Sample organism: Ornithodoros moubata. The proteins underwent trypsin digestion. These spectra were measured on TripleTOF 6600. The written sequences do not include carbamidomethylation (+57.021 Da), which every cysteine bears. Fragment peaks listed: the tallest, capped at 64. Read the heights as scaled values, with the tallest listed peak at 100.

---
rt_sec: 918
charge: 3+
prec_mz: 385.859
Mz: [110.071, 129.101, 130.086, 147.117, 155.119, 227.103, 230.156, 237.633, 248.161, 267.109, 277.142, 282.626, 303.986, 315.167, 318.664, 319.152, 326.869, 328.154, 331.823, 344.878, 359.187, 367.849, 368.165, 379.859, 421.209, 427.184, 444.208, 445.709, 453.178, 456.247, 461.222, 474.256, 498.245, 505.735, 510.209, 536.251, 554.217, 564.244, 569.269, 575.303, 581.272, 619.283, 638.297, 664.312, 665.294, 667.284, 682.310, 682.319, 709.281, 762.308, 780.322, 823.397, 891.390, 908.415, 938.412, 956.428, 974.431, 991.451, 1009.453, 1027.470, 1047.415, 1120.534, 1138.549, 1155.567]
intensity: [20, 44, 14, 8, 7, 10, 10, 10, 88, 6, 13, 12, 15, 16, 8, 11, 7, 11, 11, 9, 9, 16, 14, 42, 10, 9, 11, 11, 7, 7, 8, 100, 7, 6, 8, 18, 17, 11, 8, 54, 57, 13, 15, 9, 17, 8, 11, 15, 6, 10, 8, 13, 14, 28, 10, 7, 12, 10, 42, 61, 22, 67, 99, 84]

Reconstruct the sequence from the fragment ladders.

The precursor's neutral mass is 1154.555 Da, given m/z 385.859 and charge 3+.

y-ion series, C-terminus onward, starting at 19.018 (water plus a proton):
y2 248.161: +229.143 = possibly K + T (order not shown)
y4 474.256: +226.095 = possibly E + P (order not shown)
y5 575.303: +101.047 = T
y(n) 956.428: +381.125 = a gap of unknown composition
y(n) 1027.470: +71.042 = A
Interval from the last y ion to the full peptide (MH+): 128.09 = K

b series, N-terminal residue first, counted from a proton (1.007):
b(n) 315.167: +314.160 = possibly K + W (order not shown)
b(n) 444.208: +129.041 = E
b(n) 581.272: +137.064 = H
b(n) 682.319: +101.047 = T
b(n) 908.415: +226.096 = possibly E + P (order not shown)
b(n) 1009.453: +101.038 = T
Subtract the last b ion from the whole peptide (MH+, less water): 128.10 = K

The complement of y 956.428 lies 115.03 from b 315.167: D

What the steps support is KADEHT<gap 226.096>TK; they leave the rest open.

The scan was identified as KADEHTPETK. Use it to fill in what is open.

Gap 226.096 -> PE (226.095)
Its calculated mass is 1154.557 Da, and the precursor gives 1154.555.

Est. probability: 0.99
Peak annotations: y2 = 248.161, y4 = 474.256, y4^2 = 237.633, y5 = 575.303, y7^2 = 421.209, y8 = 956.428, y9 = 1027.470, b3 = 315.167, b4 = 444.208, b5 = 581.272, b6 = 682.319, b8 = 908.415, b9 = 1009.453, y1-18 = 129.101, y1-17 = 130.086, y3-18 = 359.187, y4-18 = 456.247, y7-18 = 823.397, y8-18 = 938.412, y9-17^2 = 505.735, b4-17 = 427.184, b5-17 = 564.244, b5-17^2 = 282.626, b6-18 = 664.312, b6-17 = 665.294, b8-17 = 891.390, b8-18^2 = 445.709, b9-18 = 991.451, precursor-18^3 = 379.859, precursor = 1155.567, PE internal = 227.103, EH internal = 267.109, TPE internal = 328.154, immonium H = 110.071